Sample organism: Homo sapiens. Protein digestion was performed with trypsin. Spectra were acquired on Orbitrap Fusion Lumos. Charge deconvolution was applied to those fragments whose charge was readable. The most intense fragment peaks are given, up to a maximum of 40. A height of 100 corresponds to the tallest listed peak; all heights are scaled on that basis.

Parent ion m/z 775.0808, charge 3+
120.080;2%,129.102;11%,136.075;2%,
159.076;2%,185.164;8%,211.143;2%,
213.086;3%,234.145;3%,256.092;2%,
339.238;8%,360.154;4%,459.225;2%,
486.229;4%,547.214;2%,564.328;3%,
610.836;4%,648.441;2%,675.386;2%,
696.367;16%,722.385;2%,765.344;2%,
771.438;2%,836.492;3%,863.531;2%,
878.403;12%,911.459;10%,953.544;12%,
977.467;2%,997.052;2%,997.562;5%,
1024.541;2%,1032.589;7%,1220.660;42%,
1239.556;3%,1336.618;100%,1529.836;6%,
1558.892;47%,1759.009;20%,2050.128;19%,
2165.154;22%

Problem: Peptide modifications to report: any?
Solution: None to report.

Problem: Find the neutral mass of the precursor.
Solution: That works out to 2322.221 Da: (m/z − 1.00728) × 3.

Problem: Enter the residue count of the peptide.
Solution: 22 amino acid residues.

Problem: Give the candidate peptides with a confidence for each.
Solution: ASDGSFSLPLKPVISQPIHDSK (near certain)

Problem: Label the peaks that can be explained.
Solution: imm F 120.080, y1-H2O 129.102, b2 159.076, LP internal 211.143, y2 234.145, b3-H2O 256.092, PLK internal 339.238, y4 486.229, b6-H2O 547.214, y11²⁺ 610.836, PLKPVI internal 648.441, y6 696.367, b8 765.344, y14-NH3²⁺ 771.438, y15²⁺ 836.492, y8 911.459, y17²⁺ 953.544, y18²⁺ 997.052, y9 1024.541, y11 1220.660, y14 1558.892, y16 1759.009, y19 2050.128, y20 2165.154